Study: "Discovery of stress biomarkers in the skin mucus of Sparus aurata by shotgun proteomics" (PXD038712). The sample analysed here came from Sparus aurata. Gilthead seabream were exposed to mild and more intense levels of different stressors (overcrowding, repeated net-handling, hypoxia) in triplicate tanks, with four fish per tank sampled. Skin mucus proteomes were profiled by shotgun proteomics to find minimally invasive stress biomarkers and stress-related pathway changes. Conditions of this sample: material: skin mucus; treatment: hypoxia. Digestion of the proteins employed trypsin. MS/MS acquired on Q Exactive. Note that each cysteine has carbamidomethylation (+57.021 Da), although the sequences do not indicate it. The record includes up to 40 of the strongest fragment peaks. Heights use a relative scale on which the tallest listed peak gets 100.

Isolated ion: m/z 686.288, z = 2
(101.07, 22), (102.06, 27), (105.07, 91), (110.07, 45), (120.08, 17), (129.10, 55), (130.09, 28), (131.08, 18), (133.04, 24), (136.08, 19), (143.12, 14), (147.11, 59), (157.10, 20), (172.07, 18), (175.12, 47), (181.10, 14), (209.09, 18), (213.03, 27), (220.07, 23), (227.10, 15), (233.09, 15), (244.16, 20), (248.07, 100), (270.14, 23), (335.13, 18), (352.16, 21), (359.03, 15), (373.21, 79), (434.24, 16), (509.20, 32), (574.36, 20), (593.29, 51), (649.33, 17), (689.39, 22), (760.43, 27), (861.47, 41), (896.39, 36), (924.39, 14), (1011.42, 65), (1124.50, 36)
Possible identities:
1) SCIDSCSQMGVK (99%)
Modified residues: only the fixed ones
Elemental formula: C52H90N16O21S3
Intensity explained: 38%
Protein: Zgc:110366 (zgc:110366, A0A671XQB3)
Protein positions: 104-115
Taxon: Sparus aurata
Identified fragments:
m/z 147.11: y1
m/z 434.24: y4
m/z 649.33: y6
m/z 896.39: y8
m/z 1011.42: y9
m/z 1124.50: y10
m/z 248.07: b2
m/z 129.10: y1-H2O
m/z 130.09: y1-NH3
m/z 220.07: a2
m/z 101.07: immonium Q
m/z 133.04: immonium C(cam)